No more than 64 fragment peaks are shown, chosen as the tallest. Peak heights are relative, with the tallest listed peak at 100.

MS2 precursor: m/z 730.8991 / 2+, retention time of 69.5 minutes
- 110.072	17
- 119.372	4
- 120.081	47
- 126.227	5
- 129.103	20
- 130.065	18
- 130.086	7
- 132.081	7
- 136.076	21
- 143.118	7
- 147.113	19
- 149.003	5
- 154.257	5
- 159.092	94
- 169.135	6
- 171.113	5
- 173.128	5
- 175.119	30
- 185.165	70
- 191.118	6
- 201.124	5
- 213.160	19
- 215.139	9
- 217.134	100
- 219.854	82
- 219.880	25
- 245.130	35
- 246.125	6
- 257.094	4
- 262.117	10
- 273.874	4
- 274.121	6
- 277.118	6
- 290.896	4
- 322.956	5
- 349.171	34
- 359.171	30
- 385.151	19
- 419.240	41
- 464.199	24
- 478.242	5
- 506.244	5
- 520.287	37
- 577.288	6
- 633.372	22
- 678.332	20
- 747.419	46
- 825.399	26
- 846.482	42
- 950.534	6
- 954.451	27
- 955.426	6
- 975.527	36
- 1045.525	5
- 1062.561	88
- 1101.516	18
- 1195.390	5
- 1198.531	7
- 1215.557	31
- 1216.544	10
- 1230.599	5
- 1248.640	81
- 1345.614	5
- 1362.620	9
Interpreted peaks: {"internal PF-CO": 217.134, "imm W": 159.092, "y9": 1062.561, "y10": 1248.640, "a2": 185.165, "imm F": 120.081, "y6": 747.419, "y7": 846.482, "y3": 419.240, "y4": 520.287, "y8": 975.527, "internal PF": 245.130, "y1": 175.119, "y5": 633.372, "b2": 213.160, "internal LT": 215.139, "internal WS-CO": 246.125, "internal WS": 274.121, "y9-NH3": 1045.525}
Possible sequences:
- IVWSEVNLTPFR: 0.99
Modifications: none
Formula: C69H105N17O18
Calculated mass: 1459.7823 Da
Intensity explained: 58%
Protein's organism: Drosophila melanogaster
Neutral mass: 1459.784 Da
Order not shown by the fragments: I1-V2, P10-F11

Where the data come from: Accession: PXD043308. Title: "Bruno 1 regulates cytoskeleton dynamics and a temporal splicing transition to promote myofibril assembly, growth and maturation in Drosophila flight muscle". Sample organism: Drosophila melanogaster. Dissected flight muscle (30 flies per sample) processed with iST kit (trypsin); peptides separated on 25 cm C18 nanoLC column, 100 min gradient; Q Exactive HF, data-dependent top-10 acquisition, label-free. Recorded for this sample: material: flight muscle. Proteins were digested with trypsin. Fragmentation by HCD; spectra measured on Q Exactive HF.